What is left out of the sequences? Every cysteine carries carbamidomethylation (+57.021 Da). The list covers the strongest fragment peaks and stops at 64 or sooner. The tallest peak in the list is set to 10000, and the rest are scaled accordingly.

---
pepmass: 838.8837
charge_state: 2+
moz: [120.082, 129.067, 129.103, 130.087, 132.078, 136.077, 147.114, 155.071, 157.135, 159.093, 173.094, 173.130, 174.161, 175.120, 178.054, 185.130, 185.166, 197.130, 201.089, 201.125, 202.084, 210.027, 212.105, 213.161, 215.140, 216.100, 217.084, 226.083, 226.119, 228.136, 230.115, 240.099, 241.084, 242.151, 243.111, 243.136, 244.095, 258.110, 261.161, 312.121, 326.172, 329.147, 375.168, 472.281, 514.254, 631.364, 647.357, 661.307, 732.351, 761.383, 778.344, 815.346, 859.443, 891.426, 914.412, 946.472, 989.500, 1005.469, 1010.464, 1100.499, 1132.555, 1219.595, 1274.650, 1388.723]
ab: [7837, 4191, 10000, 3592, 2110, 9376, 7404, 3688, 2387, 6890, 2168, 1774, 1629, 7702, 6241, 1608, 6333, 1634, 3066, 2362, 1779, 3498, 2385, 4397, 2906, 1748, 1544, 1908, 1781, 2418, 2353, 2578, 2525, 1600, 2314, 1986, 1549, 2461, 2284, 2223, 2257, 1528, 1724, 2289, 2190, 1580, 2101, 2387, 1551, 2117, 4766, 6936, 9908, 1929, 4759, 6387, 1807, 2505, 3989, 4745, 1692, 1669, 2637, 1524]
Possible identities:
  QEAESWSPDACLGVK: 99%
Modifications: only the fixed ones
Theoretical neutral mass: 1675.7512 Da
Explained intensity: 30%
Bonds covered: 8 of 14
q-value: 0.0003
Protein match: Rab5 GDP/GTP exchange factor (RABGEF1, Q9UJ41)
Position in protein: 394-408
Taxon: Homo sapiens
Precursor neutral mass: 1675.753 Da
Order taken from the database: Q1-E2, P8-D9, A10-V14
Identified fragments: 129.103 -> y1-18, 859.443 -> y8, 147.114 -> y1, 159.093 -> imm. W, 946.472 -> y9, 130.087 -> y1-17, 240.099 -> b2-18, 241.084 -> b2-17, 258.110 -> b2, 230.115 -> a2, 312.121 -> b3-17, 647.357 -> y6, 1132.555 -> y10, 1219.595 -> y11, 329.147 -> b3

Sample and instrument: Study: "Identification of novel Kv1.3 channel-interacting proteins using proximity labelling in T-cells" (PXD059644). Source species: Homo sapiens. Conditions of this sample: strain: Jurkat clone E6-1; material: cells; medium: RPMI-1640 with 10% FBS. For digestion, trypsin was used. Instrument: Q Exactive. Note that fragments of known charge are reported as if singly charged.